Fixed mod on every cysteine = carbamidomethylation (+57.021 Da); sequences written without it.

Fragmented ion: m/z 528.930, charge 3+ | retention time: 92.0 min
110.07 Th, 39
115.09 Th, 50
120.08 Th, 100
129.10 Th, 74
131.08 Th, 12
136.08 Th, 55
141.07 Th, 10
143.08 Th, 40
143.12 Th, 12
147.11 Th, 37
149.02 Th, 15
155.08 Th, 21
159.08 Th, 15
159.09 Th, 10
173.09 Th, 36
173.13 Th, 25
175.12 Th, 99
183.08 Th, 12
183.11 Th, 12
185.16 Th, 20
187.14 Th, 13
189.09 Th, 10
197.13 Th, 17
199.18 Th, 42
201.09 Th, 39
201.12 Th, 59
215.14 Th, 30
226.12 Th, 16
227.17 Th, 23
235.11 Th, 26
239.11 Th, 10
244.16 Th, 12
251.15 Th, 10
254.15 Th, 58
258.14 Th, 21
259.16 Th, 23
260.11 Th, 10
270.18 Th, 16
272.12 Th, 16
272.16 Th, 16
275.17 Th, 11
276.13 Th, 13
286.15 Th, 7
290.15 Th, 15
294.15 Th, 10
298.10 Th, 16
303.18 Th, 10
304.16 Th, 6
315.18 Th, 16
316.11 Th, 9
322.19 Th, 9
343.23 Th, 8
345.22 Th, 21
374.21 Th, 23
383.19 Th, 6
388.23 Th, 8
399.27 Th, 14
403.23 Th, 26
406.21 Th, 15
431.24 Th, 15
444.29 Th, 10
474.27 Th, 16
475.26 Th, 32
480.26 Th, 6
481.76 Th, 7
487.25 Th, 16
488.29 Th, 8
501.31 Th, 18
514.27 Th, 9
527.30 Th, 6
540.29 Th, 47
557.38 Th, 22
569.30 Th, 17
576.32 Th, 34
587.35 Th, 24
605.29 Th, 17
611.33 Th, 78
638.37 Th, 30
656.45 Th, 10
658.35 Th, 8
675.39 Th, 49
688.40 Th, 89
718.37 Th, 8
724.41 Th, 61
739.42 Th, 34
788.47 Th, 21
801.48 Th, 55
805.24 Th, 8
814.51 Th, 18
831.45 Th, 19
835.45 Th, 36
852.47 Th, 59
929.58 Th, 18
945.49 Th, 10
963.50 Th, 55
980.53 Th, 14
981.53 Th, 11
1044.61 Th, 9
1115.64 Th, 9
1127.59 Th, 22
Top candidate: AAEADFQQLAHLDR (high, 99%)
Elemental formula: C68H105N21O23
Monoisotopic mass: 1583.7692 Da
Share of listed intensity explained: 33%
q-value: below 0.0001
Protein match: Spectrin alpha chain (A0A5K4F8H0)
Residues: 2089-2102
Taxon: Schistosoma mansoni
Matched peaks: imm H at 110.07 | a2 at 115.09 | imm F at 120.08 | b2 at 143.08 | y1 at 175.12 | b3 at 272.12 | y2 at 290.15 | internal EAD-H2O at 298.10 | internal EAD at 316.11 | internal LAH at 322.19 | y3 at 403.23 | y8-H2O++ at 481.76 | y4 at 540.29 | y5 at 611.33 | y6 at 724.41 | y7-NH3 at 835.45 | y7 at 852.47 | y8-NH3 at 963.50 | y8 at 980.53 | y9 at 1127.59

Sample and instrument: The sample originates from Schistosoma mansoni. The sample: material: male head; time: adult, 45 days after mouse infection; sex: male. Protease for the digest: trypsin.